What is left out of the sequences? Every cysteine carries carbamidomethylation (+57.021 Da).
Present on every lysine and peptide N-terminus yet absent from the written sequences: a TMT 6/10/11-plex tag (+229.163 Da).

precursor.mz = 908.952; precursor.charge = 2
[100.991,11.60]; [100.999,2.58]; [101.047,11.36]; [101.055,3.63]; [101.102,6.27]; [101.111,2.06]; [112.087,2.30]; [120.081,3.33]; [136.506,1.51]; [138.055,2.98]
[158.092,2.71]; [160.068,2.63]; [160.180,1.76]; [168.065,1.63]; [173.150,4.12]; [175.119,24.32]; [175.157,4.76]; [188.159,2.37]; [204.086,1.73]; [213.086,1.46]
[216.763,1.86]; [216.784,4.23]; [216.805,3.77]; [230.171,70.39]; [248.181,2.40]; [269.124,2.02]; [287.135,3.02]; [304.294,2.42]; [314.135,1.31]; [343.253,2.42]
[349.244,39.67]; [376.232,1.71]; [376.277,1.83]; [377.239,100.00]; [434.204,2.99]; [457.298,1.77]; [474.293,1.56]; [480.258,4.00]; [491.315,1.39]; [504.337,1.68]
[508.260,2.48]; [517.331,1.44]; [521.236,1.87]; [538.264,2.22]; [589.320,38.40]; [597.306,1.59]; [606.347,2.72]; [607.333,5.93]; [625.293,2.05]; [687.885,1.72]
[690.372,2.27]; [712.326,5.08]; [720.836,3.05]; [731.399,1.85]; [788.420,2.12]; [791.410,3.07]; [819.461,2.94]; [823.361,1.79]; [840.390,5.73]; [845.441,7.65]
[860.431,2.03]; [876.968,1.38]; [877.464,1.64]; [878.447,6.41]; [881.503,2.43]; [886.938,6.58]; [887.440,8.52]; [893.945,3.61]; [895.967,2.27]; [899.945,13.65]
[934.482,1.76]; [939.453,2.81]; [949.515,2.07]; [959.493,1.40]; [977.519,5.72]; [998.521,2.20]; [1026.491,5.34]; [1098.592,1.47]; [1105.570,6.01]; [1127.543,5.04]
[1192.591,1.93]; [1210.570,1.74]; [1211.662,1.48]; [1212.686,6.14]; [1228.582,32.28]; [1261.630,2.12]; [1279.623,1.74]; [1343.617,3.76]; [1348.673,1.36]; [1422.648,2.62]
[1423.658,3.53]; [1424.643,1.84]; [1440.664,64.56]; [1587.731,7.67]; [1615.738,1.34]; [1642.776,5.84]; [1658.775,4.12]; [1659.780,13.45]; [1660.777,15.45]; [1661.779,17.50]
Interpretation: FPDTTSVQSSSFER
P(correct): 99%
Modifications: only the fixed ones
Elemental formula: C76[13C]4H122N19[15N]O28
Matched intensity: 69%
Cleavages seen: 11 of 13
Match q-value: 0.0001
Order not fixed by the main ion series: S11-E13
Ions assigned:
175.119: y1
538.264: y4
625.293: y5
712.326: y6
840.390: y7
939.453: y8
1026.491: y9
1127.543: y10
1228.582: y11
1343.617: y12
1440.664: y13
720.836: y13++
377.239: b1
474.293: b2
589.320: b3
690.372: b4
791.410: b5
878.447: b6
977.519: b7
1105.570: b8
1192.591: b9
1279.623: b10
1642.776: b13
158.092: y1-NH3
287.135: y2-NH3
434.204: y3-NH3
521.236: y4-NH3
823.361: y7-NH3
1210.570: y11-H2O
1422.648: y13-H2O
1423.658: y13-NH3
860.431: b6-H2O
959.493: b7-H2O
1261.630: b10-H2O
1348.673: b11-H2O
349.244: a1
949.515: a7
899.945: prec-H2O++
213.086: PD internal
314.135: PDT internal
112.087: imm. R-NH3
120.081: imm. F
230.171: tag ion

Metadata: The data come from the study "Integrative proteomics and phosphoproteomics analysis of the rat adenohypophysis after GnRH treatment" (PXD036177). Organism of origin: Rattus norvegicus. Protease used: trypsin. The instrument in this experiment was Q Exactive HF; ions were fragmented by HCD.